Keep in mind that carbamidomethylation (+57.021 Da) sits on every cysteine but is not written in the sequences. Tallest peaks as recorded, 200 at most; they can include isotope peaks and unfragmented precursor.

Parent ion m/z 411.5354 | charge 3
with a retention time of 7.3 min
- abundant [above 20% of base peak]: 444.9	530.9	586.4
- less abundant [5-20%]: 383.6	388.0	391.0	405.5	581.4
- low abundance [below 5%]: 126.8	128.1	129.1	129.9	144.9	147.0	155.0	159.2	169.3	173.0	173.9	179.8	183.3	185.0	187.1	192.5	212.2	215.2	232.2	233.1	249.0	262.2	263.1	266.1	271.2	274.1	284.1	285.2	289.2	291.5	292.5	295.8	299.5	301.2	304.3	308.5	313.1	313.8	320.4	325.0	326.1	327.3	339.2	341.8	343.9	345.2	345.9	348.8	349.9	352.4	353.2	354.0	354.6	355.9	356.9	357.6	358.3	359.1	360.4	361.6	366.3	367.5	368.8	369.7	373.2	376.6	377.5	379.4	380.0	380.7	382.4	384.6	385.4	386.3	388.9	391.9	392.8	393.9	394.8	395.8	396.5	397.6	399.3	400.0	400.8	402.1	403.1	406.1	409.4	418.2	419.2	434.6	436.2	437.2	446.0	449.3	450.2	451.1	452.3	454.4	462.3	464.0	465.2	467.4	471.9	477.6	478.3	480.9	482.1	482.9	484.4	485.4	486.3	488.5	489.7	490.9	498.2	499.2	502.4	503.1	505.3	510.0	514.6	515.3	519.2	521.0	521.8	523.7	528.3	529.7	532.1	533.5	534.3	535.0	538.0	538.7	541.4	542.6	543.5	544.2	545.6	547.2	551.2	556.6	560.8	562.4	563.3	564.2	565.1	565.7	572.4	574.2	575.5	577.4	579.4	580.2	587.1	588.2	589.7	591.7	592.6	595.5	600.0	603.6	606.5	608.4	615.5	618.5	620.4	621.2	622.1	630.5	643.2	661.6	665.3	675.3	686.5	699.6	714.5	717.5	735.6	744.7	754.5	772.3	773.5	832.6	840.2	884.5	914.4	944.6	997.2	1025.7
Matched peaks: 530.9 = y10^2+, 444.9 = y8^2+, 388.0 = y7^2+ or y11^3+, 581.4 = y11^2+, 405.5 = precursor-H2O^3+, 173.0 = b2, 327.3 = b4-H2O, 572.4 = y11-H2O^2+
Possible peptides:
#1 ATGDNRAEEAAK (confidence 0.99)
Elemental formula: C48H81N17O21
Error: +4.1 ppm
Protein: Cell division protein FtsZ (ftsZ, A0A1F2PHG6)
Organism: Acetobacterium wieringae
Measured neutral mass: 1231.584 Da
Stretches of unproven order: G3-D4, N5-K12

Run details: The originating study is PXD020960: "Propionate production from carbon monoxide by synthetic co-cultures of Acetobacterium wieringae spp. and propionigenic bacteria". The study's record names Acetobacterium wieringae and Anaerotignum neopropionicum DSM 3847. Recorded for this sample: strain: Acetobacterium wieringae strain JM + Anaerotignum neopropionicum DSM 3847; material: cell pellet; treatment: carbon monoxide with 20 mM acetate; medium: basal medium with 1 mM formate, 0.1 g/L yeast extract, 20 mM acetate, CO/N2/CO2 (50:30:20) headspace; time: day 4; extract: SDS lysate, in-gel trypsin digest; fraction: gel slice 2. The proteins underwent trypsin digestion. Instrument used: LTQ Orbitrap. Fragmentation used: CID. Fragment tolerance: 0.5 m/z.